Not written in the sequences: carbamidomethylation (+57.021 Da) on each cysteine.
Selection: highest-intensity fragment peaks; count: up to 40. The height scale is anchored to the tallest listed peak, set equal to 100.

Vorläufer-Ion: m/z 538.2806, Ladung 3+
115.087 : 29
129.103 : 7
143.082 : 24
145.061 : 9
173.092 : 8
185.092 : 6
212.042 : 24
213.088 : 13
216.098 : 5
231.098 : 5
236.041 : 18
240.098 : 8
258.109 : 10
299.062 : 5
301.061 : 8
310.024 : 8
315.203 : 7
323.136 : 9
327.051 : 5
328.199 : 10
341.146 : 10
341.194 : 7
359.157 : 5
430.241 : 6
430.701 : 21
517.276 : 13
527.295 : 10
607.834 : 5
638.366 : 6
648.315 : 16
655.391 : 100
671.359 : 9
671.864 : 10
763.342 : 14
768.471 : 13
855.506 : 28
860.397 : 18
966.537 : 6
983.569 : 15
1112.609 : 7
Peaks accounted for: {"315.20": "y_3 +PAK", "655.39": "y_6 +PSR", "328.20": "y_6 2+", "768.47": "y_7 +L", "855.51": "y_8 +S", "983.57": "y_9 +Q", "1112.61": "y_10 +E", "671.36": "y_13 2+ +GAT", "143.08": "b_2 +AA", "129.10": "y_1-H2O", "638.37": "y_6-NH3", "966.54": "y_9-NH3", "115.09": "a_2", "173.09": "internal AT", "185.09": "internal PS", "213.09": "internal TE-H2O", "216.10": "internal QS", "231.10": "internal TE", "240.10": "internal EQ-H2O", "258.11": "internal EQ", "341.15": "internal TEQ-H2O", "341.19": "internal PSR", "359.16": "internal TEQ", "671.86": "y_13 2+ 13C"}
Peptide call: AAEGATEQSLPSRPAK - 99%
Modifications: none
Bond coverage: 8 of 15
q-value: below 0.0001
Residues whose order the peaks leave open: G4-T6, P11-R13, P14-K16

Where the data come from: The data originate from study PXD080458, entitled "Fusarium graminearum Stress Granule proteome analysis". Sample origin: Fusarium graminearum. Sample details: extract: stress granule-enriched fraction. Digested with trypsin. Instrument of acquisition: Q Exactive.